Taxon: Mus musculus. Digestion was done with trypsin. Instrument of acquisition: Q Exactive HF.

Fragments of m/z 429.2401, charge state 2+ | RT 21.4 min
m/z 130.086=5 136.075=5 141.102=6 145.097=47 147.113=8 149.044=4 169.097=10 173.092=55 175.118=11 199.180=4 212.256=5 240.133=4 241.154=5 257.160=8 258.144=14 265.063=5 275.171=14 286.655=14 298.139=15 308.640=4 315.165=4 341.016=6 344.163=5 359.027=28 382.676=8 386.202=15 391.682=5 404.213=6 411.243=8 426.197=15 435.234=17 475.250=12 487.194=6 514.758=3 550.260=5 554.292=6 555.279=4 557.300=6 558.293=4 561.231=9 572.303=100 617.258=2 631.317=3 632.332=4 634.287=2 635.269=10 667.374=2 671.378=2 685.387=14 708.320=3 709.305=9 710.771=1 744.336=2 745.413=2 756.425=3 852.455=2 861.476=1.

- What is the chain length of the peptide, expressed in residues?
  8 residues in total.

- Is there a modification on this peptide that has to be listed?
  No, none.

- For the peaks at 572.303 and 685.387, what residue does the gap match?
  Measured gap 113.084 versus residue mass 113.084: a match to leucine or isoleucine (L/I).

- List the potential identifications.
  TAIPAEQK (99%)

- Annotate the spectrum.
  y1-NH3 at 130.086; internal-PA-CO at 141.102; a2 at 145.097; y1 at 147.113; internal-PA at 169.097; b2 at 173.092; y2-H2O at 257.160; y2-NH3 at 258.144; y2 at 275.171; y5++ at 286.655; internal-PAE at 298.139; y3-H2O at 386.202; y3 at 404.213; internal-PAEQ at 426.197; y4 at 475.250; y5-H2O at 554.292; y5-NH3 at 555.279; y5 at 572.303; y6-H2O at 667.374; y6 at 685.387; y7 at 756.425

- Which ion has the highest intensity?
  m/z 572.303 represents y5, namely the last 5 residues (PAEQK), charge 1+.

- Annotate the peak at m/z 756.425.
  Ion: y7. m/z: 756.425. Corresponds to the last 7 residues (AIPAEQK), charge 1+.

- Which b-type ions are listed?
  b2.

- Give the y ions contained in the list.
  y1, y2, y3, y4, y5, y6 and y7.